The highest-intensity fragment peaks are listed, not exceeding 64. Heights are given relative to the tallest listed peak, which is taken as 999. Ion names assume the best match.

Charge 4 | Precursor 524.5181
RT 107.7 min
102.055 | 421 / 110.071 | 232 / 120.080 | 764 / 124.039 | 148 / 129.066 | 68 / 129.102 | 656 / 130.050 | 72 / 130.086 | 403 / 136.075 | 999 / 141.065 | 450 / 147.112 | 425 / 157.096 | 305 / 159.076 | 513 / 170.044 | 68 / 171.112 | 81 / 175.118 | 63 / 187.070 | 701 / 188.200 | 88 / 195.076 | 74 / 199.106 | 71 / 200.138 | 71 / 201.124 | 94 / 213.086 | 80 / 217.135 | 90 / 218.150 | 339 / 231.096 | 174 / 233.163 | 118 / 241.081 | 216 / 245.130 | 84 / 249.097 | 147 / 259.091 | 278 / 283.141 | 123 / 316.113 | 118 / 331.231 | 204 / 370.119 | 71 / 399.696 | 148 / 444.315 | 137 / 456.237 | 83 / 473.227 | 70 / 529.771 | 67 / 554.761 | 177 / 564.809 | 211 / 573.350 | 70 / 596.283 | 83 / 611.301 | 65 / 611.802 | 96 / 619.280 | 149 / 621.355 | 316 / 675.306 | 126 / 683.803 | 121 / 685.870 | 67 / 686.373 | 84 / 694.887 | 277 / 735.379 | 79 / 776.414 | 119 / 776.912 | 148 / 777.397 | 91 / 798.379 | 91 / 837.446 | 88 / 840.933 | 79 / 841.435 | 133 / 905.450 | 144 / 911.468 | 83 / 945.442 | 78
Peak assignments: none made
Candidates: no reliable match

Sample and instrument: Derived from Saccharomycopsis capsularis. Proteolytic enzyme: trypsin. Acquisition details: instrument Q Exactive, fragmentation HCD.